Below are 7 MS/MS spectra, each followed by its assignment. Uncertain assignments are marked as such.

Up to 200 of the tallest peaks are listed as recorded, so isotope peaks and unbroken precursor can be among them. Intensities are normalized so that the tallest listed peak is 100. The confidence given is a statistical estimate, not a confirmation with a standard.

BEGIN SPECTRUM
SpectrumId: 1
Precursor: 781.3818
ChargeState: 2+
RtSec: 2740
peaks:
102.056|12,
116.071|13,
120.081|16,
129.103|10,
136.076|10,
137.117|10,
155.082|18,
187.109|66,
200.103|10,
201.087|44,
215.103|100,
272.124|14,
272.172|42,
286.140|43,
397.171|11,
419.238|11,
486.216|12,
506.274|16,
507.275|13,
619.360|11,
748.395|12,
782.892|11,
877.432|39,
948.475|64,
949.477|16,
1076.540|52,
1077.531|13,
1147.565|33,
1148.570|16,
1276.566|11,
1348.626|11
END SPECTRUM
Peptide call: AE(+14.02)AEAQAEELSFPR
Certainty: tentative, 45%
Also possible: AEAE(+14.02)AQAEELSFPR [tentative, 40%]
The doubt is over which residue is modified.
Source protein: Pyruvate carboxylase, mitochondrial (PC, P11498)
Peak annotations for the leading candidate: 102.06 immonium E | 120.08 immonium F | 187.11 a2 | 200.10 int AQ | 201.09 int AE | 215.10 b2 | 272.12 int AEA | 272.17 y2 | 286.14 b3 | 397.17 b4-H2O | 419.24 y3 | 486.22 b5 | 506.27 y4 | 619.36 y5 | 748.40 y6 | 877.43 y7 | 948.48 y8 | 949.48 y8 iso1 | 1076.54 y9 | 1147.57 y10 | 1148.57 y10 iso1

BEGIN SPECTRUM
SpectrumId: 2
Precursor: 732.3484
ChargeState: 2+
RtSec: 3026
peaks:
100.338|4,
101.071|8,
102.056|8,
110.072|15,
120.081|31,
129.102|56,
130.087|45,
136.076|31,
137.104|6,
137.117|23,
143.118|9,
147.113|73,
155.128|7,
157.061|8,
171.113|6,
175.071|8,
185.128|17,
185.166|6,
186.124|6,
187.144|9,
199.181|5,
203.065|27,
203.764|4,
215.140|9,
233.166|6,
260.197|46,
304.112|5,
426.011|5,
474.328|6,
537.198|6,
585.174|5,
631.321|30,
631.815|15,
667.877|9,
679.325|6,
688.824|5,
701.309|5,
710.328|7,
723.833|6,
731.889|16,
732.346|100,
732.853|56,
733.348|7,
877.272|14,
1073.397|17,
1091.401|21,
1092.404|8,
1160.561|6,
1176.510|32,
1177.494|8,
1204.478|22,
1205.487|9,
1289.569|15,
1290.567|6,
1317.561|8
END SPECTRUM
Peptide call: SDTSGDYEITLLK and a sodium ion in place of a proton (+21.982 Da), position not fixed by the fragments
Certainty: fairly confident, 90%
Source protein: Annexin A3 (ANXA3, P12429)
Peak annotations: 102.06 immonium E | 129.10 y1-H2O | 130.09 y1-NH3 | 136.08 immonium Y | 147.11 y1 | 175.07 a2 | 203.07 b2 | 260.20 y2 | 304.11 b3 | 474.33 y4 | 585.17 b6 | 631.32 y11^2 | 688.82 y12^2 | 723.83 precursor-NH3^2 | 732.35 precursor^2 | 732.85 precursor^2 iso1 | 733.35 precursor^2 iso2 | 877.27 b8 | 1073.40 b10-H2O | 1091.40 b10 | 1092.40 b10 iso1 | 1160.56 y10 | 1204.48 b11 | 1205.49 b11 iso1 | 1289.57 a12 | 1290.57 a12 iso1 | 1317.56 b12

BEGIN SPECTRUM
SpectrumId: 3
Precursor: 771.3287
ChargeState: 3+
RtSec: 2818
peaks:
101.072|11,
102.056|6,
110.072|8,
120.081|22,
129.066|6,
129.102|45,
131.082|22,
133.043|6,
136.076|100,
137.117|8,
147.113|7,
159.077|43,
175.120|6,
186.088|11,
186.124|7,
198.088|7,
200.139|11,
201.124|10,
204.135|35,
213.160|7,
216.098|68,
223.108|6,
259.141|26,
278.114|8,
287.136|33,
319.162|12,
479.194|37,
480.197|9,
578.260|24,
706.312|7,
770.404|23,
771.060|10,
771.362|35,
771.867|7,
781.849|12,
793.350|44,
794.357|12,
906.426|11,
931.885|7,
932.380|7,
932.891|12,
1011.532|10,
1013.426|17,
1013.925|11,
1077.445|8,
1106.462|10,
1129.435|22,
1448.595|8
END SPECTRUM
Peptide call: TGGAYGEDLGADYNLSQVC(+57.02)DGK + a sodium ion in place of a proton (+21.982 Da) (site open)
Certainty: fairly confident, 90%
Source protein: Fatty acid synthase (FASN, P49327)
Peak annotations: 101.07 immonium Q | 102.06 immonium E | 129.07 int GA | 129.10 y1-H2O | 131.08 a2 | 133.04 immonium C(cam) | 136.08 immonium Y | 147.11 y1 | 159.08 b2 | 186.09 int GGA | 186.12 y2-H2O | 198.09 b3-H2O | 201.12 int LS | 204.14 y2 | 216.10 b3 | 259.14 a4 | 278.11 int YN | 287.14 b4 | 319.16 y3 | 479.19 y4 | 480.20 y4 iso1 | 578.26 y5 | 706.31 y6 | 793.35 y7 | 794.36 y7 iso1 | 906.43 y8 | 931.89 y17^2 | 932.38 y17^2 iso1 | 932.89 y17^2 iso2 | 1013.43 y18^2 | 1013.93 y18^2 iso1 | 1077.45 y20^2 | 1129.44 b12 | 1448.60 y13

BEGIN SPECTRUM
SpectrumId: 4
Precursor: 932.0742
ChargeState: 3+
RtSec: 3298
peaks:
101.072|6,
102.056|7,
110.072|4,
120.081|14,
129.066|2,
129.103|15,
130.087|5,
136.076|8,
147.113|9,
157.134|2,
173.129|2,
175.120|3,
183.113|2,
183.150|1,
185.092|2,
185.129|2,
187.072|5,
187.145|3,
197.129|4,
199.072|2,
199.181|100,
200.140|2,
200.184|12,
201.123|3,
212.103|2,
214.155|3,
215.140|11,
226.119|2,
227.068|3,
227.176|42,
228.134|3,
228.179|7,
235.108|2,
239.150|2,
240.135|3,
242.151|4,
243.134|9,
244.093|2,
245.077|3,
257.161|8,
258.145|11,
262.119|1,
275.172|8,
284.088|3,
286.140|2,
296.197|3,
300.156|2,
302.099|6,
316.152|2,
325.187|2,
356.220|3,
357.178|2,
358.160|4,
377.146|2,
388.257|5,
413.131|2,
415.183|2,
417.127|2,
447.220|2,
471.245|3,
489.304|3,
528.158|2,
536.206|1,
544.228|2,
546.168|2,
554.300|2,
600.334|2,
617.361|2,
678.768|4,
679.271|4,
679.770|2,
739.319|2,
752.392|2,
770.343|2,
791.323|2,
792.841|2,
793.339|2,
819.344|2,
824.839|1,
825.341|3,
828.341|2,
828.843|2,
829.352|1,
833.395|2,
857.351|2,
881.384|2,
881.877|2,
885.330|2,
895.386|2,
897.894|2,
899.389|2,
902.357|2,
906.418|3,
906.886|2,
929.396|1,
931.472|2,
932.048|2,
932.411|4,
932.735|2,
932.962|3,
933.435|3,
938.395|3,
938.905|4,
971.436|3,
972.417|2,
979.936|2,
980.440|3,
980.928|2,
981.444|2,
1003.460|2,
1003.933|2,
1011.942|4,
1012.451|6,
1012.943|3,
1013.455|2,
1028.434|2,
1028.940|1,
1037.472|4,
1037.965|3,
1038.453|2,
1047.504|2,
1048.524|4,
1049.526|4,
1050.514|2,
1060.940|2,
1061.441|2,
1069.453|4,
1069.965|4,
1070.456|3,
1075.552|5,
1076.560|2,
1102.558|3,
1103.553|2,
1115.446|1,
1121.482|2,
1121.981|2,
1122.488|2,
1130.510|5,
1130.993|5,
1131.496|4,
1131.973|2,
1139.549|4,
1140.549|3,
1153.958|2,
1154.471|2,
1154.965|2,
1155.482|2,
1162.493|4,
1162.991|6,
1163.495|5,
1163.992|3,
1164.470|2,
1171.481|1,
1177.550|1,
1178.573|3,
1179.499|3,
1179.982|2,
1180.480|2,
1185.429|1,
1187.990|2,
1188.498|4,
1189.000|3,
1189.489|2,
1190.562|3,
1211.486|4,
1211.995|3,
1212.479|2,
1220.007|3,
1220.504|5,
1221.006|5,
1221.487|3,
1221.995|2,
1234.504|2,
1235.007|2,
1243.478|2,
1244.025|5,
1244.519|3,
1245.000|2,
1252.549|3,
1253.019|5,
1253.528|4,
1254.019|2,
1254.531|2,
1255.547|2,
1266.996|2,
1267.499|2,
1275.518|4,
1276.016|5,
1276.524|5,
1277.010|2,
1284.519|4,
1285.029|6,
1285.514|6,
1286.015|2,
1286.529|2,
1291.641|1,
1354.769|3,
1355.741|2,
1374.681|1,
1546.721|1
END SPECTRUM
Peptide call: LLEDGEDFNLGDALDSSNSM(+15.99)QTIQK with a calcium ion in place of two protons (+37.947 Da) (unlocalised)
Certainty: fairly confident, 90%
Source protein: Keratin, type I cytoskeletal 18 (KRT18, P05783)
Peak annotations: 101.07 immonium Q | 102.06 immonium E | 120.08 immonium F | 129.10 y1-H2O | 130.09 y1-NH3 | 147.11 y1 | 157.13 int AL-CO | 185.13 int AL | 187.07 int GE | 187.15 int TI-CO | 197.13 int TI-H2O | 199.18 a2 | 200.14 int NL-CO | 200.18 a2 iso1 | 214.16 int IQ-CO | 215.14 int TI | 227.07 int ED-H2O | 227.18 b2 | 228.13 int NL | 228.18 b2 iso1 | 242.15 int IQ | 243.13 int LE | 245.08 int ED | 257.16 y2-H2O | 258.15 y2-NH3 | 262.12 int FN | 275.17 y2 | 284.09 int EDG-H2O | 300.16 int ALD | 302.10 int EDG | 316.15 int LDS | 356.22 b3 | 358.16 int LED | 377.15 int DFN | 388.26 y3 | 415.18 int LEDG | 417.13 int DGED | 471.25 b4 | 489.30 y4 | 600.33 y5-NH3 | 617.36 y5 | 792.84 y15-CH4SO^2 | 793.34 y15-CH4SO^2 iso1 | 824.84 y15^2 | 825.34 y15^2 iso1 | 881.38 y16^2 | 929.40 y17-H2O^2 | 938.40 y17^2 | 938.91 y17^2 iso1 | 1011.94 y18^2 | 1012.45 y18^2 iso1 | 1060.94 y19-NH3^2 | 1061.44 y19-NH3^2 iso1 | 1069.45 y19^2 | 1139.55 y10 | 1140.55 y10 iso1 | 1153.96 y21-NH3^2 | 1162.49 y21^2 | 1162.99 y21^2 iso1 | 1163.50 y21^2 iso2 | 1163.99 y21^2 iso3 | 1190.56 y11-CH4SO | 1211.49 y22-NH3^2 | 1212.00 y22-NH3^2 iso1 | 1220.01 y22^2 | 1220.50 y22^2 iso1 | 1221.01 y22^2 iso2 | 1275.52 y23-H2O^2 | 1276.02 y23-H2O^2 iso1 | 1276.52 y23-H2O^2 iso2 | 1284.52 y23^2 | 1285.03 y23^2 iso1 | 1374.68 y13-CH4SO

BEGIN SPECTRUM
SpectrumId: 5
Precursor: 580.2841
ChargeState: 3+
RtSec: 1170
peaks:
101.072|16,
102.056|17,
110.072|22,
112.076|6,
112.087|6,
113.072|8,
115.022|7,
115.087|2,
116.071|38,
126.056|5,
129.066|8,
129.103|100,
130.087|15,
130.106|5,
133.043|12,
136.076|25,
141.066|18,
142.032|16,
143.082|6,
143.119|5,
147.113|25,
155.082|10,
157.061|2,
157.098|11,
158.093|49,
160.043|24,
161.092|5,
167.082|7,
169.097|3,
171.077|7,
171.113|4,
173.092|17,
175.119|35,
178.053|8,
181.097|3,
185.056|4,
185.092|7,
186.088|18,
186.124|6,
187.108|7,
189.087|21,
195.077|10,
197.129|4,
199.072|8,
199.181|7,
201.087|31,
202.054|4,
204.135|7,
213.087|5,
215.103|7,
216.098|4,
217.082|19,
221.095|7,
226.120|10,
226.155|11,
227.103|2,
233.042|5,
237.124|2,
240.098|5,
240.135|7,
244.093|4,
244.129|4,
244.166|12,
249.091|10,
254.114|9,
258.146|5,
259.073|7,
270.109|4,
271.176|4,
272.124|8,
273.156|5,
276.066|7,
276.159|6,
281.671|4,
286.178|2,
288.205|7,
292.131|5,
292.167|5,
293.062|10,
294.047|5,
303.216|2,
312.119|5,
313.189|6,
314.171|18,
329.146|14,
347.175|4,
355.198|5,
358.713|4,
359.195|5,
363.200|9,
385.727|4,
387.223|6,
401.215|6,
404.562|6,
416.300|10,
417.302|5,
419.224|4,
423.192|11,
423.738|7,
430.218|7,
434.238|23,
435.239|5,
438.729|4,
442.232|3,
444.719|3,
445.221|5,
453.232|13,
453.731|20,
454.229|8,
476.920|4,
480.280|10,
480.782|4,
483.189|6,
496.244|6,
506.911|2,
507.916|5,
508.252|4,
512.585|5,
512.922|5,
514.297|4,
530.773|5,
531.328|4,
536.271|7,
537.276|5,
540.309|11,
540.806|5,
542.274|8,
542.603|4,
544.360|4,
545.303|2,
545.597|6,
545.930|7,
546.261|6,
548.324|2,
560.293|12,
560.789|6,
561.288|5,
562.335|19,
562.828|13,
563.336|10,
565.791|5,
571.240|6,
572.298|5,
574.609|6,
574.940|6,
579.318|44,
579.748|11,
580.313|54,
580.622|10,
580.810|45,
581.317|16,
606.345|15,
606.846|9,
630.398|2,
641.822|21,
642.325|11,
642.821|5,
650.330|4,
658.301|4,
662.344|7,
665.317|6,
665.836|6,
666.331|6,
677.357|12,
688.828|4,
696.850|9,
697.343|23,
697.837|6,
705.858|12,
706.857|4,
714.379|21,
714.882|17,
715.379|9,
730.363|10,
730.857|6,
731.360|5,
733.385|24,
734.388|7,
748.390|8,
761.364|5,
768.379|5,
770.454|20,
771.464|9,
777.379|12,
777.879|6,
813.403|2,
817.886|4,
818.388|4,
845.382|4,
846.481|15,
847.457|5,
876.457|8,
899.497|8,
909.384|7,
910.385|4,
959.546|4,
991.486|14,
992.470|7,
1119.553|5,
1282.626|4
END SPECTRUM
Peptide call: NAE(+14.02)QYKDQADKASTR
Certainty: fairly confident, 90%
Source protein: Myosin-9 (MYH9, P35579)
Peak annotations: 101.07 immonium Q | 112.09 immonium R-NH3 | 136.08 immonium Y | 158.09 a2 | 175.12 y1 | 186.09 b2 | 273.16 y5-NH3^2 | 281.67 y5^2 | 312.12 b3-NH3 | 329.15 b3 | 363.20 y3 | 423.19 b7-H2O^2 | 430.22 y8-NH3^2 | 434.24 y4 | 435.24 y4 iso1 | 438.73 y8^2 | 496.24 y9^2 | 542.27 y14^3 | 545.30 y5-NH3 | 560.29 y10^2 | 560.79 y10^2 iso1 | 561.29 y10^2 iso2 | 562.34 y5 | 563.34 y5 iso1 | 574.61 precursor-NH3^3 | 574.94 precursor-NH3^3 iso1 | 641.82 y11^2 | 642.33 y11^2 iso1 | 642.82 y11^2 iso2 | 677.36 y6 | 688.83 b12^2 | 696.85 y12-H2O^2 | 697.34 y12-NH3^2 | 705.86 y12^2 | 730.36 b6-H2O | 731.36 b6-H2O iso1 | 748.39 y7 | 768.38 y13-H2O^2 | 777.38 y13^2 | 777.88 y13^2 iso1 | 845.38 b7-H2O | 876.46 y8 | 991.49 y9

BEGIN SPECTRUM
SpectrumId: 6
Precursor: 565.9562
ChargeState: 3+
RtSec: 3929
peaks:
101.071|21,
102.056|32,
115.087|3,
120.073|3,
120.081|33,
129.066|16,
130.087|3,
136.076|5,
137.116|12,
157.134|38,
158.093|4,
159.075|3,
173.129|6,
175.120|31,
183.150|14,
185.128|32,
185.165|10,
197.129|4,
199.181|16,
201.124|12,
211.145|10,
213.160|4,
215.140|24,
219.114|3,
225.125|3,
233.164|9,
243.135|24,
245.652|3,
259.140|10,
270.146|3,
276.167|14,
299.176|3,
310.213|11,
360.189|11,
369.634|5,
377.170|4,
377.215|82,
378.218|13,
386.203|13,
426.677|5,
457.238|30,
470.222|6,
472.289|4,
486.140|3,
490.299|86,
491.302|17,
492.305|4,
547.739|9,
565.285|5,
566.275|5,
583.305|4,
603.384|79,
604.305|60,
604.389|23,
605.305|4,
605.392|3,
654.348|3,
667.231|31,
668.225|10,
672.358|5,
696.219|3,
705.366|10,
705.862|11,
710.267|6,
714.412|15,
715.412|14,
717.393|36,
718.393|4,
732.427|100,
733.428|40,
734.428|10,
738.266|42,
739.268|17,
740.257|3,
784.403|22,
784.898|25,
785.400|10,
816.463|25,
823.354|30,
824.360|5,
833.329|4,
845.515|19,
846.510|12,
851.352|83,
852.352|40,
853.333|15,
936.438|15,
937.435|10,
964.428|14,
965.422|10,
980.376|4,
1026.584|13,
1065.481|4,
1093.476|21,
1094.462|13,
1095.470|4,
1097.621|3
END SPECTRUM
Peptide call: GAGTNEDALIEILTTR with a sodium ion in place of a proton (+21.982 Da); the site is not settled
Certainty: fairly confident, 90%
Source protein: Annexin A3 (ANXA3, P12429)
Peak annotations: 101.07 a2 | 102.06 immonium E | 129.07 b2 | 157.13 int AL-CO | 158.09 a3 | 159.08 int GT | 175.12 y1 | 185.13 int AL | 197.13 int LT-H2O | 215.14 int LT | 225.13 int IE-H2O | 243.14 int IE | 245.65 y4^2 | 259.14 y2-NH3 | 276.17 y2 | 360.19 y3-NH3 | 377.22 y3 | 378.22 y3 iso1 | 472.29 y4-H2O | 490.30 y4 | 491.30 y4 iso1 | 492.31 y4 iso2 | 603.38 y5 | 604.39 y5 iso1 | 605.39 y5 iso2 | 667.23 b7 | 705.37 y12^2 | 705.86 y12^2 iso1 | 714.41 y6-H2O | 732.43 y6 | 733.43 y6 iso1 | 734.43 y6 iso2 | 738.27 b8 | 739.27 b8 iso1 | 784.40 y14^2 | 784.90 y14^2 iso1 | 785.40 y14^2 iso2 | 823.35 a9 | 824.36 a9 iso1 | 845.52 y7 | 851.35 b9 | 852.35 b9 iso1 | 936.44 a10 | 937.44 a10 iso1 | 964.43 b10 | 1065.48 a11 | 1093.48 b11

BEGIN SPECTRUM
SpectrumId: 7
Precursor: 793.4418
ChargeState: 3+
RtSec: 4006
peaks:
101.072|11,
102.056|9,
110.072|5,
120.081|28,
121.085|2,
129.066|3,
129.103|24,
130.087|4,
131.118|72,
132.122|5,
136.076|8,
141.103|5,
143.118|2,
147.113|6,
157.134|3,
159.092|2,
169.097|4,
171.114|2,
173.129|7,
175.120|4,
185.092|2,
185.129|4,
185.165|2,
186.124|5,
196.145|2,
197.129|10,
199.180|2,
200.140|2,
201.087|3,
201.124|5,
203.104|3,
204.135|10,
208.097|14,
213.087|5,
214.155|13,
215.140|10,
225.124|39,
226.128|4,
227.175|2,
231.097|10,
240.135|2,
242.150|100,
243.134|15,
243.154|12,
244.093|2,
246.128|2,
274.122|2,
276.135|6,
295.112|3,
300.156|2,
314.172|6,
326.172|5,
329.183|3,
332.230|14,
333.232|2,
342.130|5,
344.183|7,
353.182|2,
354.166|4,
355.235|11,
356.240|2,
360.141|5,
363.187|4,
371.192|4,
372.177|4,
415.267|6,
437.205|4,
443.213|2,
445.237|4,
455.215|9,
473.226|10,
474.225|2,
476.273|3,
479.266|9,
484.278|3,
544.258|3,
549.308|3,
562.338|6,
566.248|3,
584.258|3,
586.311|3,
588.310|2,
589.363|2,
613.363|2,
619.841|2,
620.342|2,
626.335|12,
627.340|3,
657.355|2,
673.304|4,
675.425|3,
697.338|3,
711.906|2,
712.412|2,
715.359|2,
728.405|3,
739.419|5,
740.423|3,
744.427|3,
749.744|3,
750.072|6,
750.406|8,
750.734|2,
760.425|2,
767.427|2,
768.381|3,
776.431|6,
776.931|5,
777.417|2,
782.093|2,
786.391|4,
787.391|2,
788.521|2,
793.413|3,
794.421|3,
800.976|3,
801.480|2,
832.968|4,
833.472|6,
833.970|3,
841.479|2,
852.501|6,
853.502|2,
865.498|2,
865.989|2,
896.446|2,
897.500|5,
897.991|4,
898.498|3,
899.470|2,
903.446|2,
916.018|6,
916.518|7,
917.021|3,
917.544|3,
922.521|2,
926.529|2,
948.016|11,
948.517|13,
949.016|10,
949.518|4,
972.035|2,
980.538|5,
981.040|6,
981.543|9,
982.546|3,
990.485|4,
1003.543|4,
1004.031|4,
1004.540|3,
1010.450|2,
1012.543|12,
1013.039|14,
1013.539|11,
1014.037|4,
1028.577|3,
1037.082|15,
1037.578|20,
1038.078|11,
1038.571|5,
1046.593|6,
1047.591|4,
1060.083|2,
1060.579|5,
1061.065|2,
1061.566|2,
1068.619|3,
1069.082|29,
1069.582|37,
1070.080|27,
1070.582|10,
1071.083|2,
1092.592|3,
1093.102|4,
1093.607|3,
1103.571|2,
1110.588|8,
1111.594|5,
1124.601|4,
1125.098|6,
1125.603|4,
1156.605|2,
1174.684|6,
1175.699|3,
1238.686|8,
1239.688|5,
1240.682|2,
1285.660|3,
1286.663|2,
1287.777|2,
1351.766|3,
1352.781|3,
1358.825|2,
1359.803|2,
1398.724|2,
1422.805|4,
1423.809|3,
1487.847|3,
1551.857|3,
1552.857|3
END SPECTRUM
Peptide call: LQLETEIEALKEELLFM(+15.99)K(+57.02)K
Certainty: tentative, 40%
Also possible: something else [tentative, 60%]
Peak annotations: 101.07 immonium Q | 102.06 immonium E | 120.08 immonium F | 121.09 immonium F iso1 | 129.10 y1-H2O | 130.09 y1-NH3 | 147.11 y1 | 157.13 int AL-CO | 185.13 int AL | 199.18 int LL-CO | 201.09 int EA | 203.10 int ET-CO | 213.09 int ET-H2O | 214.16 a2 | 215.14 int LE-CO | 225.12 b2-NH3 | 226.13 b2-NH3 iso1 | 227.18 int LL | 231.10 int ET | 240.14 y3^2 | 242.15 b2 | 243.13 int LE | 243.15 b2 iso1 | 295.11 int FM(+15.99) | 314.17 int IEA | 326.17 int LET-H2O | 332.23 y2 | 333.23 y2 iso1 | 342.13 int ETE-H2O | 344.18 int LET | 353.18 int QLE-H2O | 354.17 int EIE-H2O | 355.24 b3 | 356.24 b3 iso1 | 360.14 int ETE | 371.19 int QLE | 372.18 int EIE | 415.27 y3-CH4SO | 443.21 int EIEA | 473.23 int LETE | 474.23 int LETE iso1 | 479.27 y3 | 484.28 b4 | 562.34 y4-CH4SO | 619.84 y9^2 | 620.34 y9^2 iso1 | 626.34 y4 | 627.34 y4 iso1 | 675.43 y5-CH4SO | 697.34 b6-NH3 | 711.91 y11^2 | 712.41 y11^2 iso1 | 739.42 y5 | 740.42 y5 iso1 | 744.43 y12-CH4SO^2 | 767.43 y12-H2O^2 | 776.43 y12^2 | 776.93 y12^2 iso1 | 800.98 y13-CH4SO^2 | 801.48 y13-CH4SO^2 iso1 | 832.97 y13^2 | 833.47 y13^2 iso1 | 833.97 y13^2 iso2 | 852.50 y6 | 853.50 y6 iso1 | 916.02 y15-CH4SO^2 | 916.52 y15-CH4SO^2 iso1 | 917.02 y15-CH4SO^2 iso2 | 917.54 y7-CH4SO | 948.02 y15^2 | 948.52 y15^2 iso1 | 949.02 y15^2 iso2 | 949.52 y15^2 iso3 | 980.54 y16-CH4SO^2 | 981.04 y16-CH4SO^2 iso1 | 981.54 y7 | 982.55 y7 iso1 | 1004.03 y16-NH3^2 | 1004.54 y16-NH3^2 iso1 | 1012.54 y16^2 | 1013.04 y16^2 iso1 | 1013.54 y16^2 iso2 | 1014.04 y16^2 iso3 | 1037.08 y17-CH4SO^2 | 1037.58 y17-CH4SO^2 iso1 | 1038.08 y17-CH4SO^2 iso2 | 1038.57 y17-CH4SO^2 iso3 | 1046.59 y8-CH4SO | 1047.59 y8-CH4SO iso1 | 1060.08 y17-H2O^2 | 1060.58 y17-H2O^2 iso1 | 1069.08 y17^2 | 1069.58 y17^2 iso1 | 1070.08 y17^2 iso2 | 1070.58 y17^2 iso3 | 1110.59 y8 | 1111.59 y8 iso1 | 1124.60 y18-NH3^2 | 1125.10 y18-NH3^2 iso1 | 1125.60 y18-NH3^2 iso2 | 1174.68 y9-CH4SO | 1238.69 y9 | 1239.69 y9 iso1 | 1240.68 y9 iso2 | 1287.78 y10-CH4SO | 1351.77 y10 | 1422.81 y11 | 1423.81 y11 iso1 | 1487.85 y12-CH4SO | 1551.86 y12 | 1552.86 y12 iso1

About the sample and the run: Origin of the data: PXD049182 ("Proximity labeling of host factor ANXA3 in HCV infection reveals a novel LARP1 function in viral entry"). Sample details: organism: Homo sapiens; hepatitis C virus; strain: Huh7.5; material: cell lysate streptavidin pull-down; extract: biotinylated proteins, streptavidin enrichment, in-gel trypsin digest. Peptides were produced with trypsin as the protease. For these measurements the instrument was Q Exactive and fragmentation was done by HCD.